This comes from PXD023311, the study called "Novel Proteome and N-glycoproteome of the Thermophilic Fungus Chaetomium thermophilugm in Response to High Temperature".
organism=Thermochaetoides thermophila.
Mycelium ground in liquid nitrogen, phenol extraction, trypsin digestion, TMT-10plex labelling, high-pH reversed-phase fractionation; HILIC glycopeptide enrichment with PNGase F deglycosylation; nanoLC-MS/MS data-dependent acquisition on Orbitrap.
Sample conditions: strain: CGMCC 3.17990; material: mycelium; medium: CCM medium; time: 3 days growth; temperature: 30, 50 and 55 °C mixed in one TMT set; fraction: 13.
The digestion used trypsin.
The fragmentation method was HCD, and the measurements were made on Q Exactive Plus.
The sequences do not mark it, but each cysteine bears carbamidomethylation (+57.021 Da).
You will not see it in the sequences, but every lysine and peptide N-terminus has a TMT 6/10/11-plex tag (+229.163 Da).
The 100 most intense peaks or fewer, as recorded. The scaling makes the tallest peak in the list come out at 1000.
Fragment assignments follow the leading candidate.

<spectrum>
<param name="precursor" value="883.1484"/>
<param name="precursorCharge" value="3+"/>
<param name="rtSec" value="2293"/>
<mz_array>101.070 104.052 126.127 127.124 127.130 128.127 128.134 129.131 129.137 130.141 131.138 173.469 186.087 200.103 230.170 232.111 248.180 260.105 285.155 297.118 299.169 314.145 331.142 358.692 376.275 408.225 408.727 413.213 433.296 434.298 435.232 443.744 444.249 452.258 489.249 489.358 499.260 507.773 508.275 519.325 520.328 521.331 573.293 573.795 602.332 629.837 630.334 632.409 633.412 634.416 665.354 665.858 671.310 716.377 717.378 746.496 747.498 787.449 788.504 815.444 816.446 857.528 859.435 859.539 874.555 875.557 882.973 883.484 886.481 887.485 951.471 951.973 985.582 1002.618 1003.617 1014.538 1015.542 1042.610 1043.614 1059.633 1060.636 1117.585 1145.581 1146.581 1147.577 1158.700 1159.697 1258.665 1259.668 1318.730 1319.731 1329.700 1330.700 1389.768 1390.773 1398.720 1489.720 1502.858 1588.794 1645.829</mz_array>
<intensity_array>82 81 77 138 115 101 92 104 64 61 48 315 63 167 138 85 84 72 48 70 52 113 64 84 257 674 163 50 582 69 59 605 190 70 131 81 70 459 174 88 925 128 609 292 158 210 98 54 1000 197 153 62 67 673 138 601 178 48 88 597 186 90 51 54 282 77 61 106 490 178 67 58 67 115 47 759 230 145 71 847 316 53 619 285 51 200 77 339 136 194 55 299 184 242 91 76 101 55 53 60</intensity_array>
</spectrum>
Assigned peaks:
376.275 y1
433.296 y2
520.328 y3
633.412 y4
746.496 y5
874.555 y6
1002.618 y7
1059.633 y8
1158.700 y9
1318.730 y10
1389.768 y11
1502.858 y12
489.249 b3
602.332 b4
716.377 b5
815.444 b6
886.481 b7
1014.538 b8
1145.581 b9
1258.665 b10
1329.700 b11
1489.720 b12
1588.794 b13
1645.829 b14
857.528 y6-NH3
985.582 y7-NH3
1042.610 y8-NH3
787.449 a6
1117.585 a9
186.087 int GQ
200.103 int AQ
232.111 int QM-CO
260.105 int QM
285.155 int NVA
299.169 int VAQ
314.145 int GQQ
331.142 int AQM
413.213 int NVAQ
101.070 Q immonium
104.052 M immonium
230.170 cleaved tag
126.127 reporter
127.124 reporter
127.130 reporter
128.127 reporter
128.134 reporter
129.131 reporter
129.137 reporter
130.141 reporter
131.138 reporter
434.298 y2 isotope
521.331 y3 isotope
634.416 y4 isotope
717.378 b5 isotope
747.498 y5 isotope
816.446 b6 isotope
875.557 y6 isotope
887.485 b7 isotope
1003.617 y7 isotope
1015.542 b8 isotope
1043.614 y8-NH3 isotope
1060.636 y8 isotope
1146.581 b9 isotope
1147.577 b9 2nd isotope
1159.697 y9 isotope
1259.668 b10 isotope
1319.731 y10 isotope
1330.700 b11 isotope
1390.773 y11 isotope
Top candidate: GSDINVAQMIACVGQQIISGK
Probability: 99%
Modifications: only the fixed ones | Calculated monoisotopic mass: 2646.4239 Da | Precursor mass error: -0.2 ppm | Share of listed intensity explained: 73% | Bonds covered: 18 of 20 | Taxon: Chaetomium thermophilum | Precursor neutral mass: 2646.423 Da